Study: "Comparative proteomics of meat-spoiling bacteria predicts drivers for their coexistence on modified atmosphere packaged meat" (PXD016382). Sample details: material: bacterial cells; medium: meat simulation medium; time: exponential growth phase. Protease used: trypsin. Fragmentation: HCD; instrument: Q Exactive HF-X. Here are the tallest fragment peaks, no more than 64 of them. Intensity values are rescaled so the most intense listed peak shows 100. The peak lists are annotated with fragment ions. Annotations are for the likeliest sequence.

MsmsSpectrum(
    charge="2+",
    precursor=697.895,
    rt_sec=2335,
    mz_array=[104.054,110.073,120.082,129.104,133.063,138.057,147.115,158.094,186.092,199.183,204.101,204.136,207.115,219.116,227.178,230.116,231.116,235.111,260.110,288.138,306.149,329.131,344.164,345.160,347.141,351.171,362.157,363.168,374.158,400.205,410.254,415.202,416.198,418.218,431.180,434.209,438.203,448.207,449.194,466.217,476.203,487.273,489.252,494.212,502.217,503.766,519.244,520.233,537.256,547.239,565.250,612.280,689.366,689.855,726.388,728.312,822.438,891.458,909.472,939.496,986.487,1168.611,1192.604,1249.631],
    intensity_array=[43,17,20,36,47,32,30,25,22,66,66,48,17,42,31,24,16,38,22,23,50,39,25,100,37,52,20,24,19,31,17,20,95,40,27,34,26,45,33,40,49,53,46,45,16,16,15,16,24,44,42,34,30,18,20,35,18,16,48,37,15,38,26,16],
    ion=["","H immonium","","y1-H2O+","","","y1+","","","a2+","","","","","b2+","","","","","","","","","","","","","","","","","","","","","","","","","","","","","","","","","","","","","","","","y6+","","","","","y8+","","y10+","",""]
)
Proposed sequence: IITQNVDDLHVK (confidence 90%)
Formula: C61H103N17O20
Calculated monoisotopic mass: 1393.7565 Da
Bond coverage: 4 of 11